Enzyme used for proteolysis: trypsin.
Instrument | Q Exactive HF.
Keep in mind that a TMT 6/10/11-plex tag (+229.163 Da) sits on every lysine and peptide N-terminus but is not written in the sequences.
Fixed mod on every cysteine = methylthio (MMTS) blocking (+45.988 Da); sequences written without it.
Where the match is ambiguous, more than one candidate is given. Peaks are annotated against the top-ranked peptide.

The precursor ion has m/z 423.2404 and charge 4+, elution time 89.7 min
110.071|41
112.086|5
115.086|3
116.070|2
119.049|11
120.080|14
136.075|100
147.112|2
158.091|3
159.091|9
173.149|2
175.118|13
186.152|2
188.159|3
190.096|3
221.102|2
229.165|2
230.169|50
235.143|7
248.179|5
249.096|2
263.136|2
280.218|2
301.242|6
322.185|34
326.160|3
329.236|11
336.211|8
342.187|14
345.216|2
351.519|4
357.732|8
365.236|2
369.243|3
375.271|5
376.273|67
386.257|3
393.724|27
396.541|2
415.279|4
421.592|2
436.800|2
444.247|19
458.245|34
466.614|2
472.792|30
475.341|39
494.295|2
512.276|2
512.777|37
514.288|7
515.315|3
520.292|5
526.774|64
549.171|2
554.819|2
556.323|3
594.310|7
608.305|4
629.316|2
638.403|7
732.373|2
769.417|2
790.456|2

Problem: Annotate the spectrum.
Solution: 376.273 -> y1 +K, 475.341 -> y2 +V, 638.403 -> y3 +Y, 329.236 -> b1 +V, 515.315 -> b2 +W, 336.211 -> b3^2 +R, 393.724 -> b4^2 +D, 458.245 -> b5^2 +E, 526.774 -> b6^2 +H, 351.519 -> b6^3, 608.305 -> b7^2 +Y, 769.417 -> b4-NH3, 301.242 -> a1, 235.143 -> YV-CO internal, 263.136 -> YV internal, 110.071 -> imm. H, 112.086 -> imm. R-NH3, 136.075 -> imm. Y, 159.091 -> imm. W, 230.169 -> intact tag

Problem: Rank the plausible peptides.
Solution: VWRDEHYVK (very strong)

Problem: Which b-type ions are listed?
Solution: b1, b2, b3, b4, b5, b6 and b7.

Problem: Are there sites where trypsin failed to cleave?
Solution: Missed after R3; count 1.

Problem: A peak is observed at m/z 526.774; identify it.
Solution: What appears at m/z 526.774 is b6^2, namely the first 6 residues (VWRDEH), charge 2+.

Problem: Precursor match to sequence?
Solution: The calculated value is m/z 423.2424, and the resulting error is -4.7 ppm.